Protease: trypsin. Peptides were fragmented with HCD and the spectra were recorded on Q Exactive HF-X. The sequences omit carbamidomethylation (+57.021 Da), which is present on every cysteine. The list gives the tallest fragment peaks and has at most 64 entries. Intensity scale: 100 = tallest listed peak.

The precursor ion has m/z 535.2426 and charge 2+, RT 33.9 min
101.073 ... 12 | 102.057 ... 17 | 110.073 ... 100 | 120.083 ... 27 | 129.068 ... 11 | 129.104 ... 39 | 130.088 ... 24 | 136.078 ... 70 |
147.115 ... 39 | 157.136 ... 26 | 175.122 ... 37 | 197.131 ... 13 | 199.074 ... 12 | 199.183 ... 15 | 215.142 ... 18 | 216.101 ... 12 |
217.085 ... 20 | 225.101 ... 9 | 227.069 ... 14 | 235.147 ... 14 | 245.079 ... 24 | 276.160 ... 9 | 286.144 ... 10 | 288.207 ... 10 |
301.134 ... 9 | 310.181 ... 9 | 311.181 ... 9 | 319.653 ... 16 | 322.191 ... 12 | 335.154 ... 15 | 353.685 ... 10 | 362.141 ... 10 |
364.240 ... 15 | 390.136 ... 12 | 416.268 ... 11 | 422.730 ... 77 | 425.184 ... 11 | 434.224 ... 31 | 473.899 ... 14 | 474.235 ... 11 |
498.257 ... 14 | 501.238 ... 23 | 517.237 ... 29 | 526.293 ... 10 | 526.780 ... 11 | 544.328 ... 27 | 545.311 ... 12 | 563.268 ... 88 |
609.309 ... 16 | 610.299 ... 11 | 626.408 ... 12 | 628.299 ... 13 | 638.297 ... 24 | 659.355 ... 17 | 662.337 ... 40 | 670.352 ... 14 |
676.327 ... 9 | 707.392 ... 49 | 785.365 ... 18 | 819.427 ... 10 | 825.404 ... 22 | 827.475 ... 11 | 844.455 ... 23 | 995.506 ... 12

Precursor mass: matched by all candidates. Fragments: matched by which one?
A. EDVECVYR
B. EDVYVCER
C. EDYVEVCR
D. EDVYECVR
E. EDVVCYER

Result: C, EDYVEVCR.

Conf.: 99%
Matched peaks: 175.12 y1; 335.15 y2; 434.22 y3; 563.27 y4; 662.34 y5; 825.40 y6; 245.08 b2; 227.07 b2-18; 390.14 b3-18; 102.06 a1; 217.09 a2; 136.08 immonium Y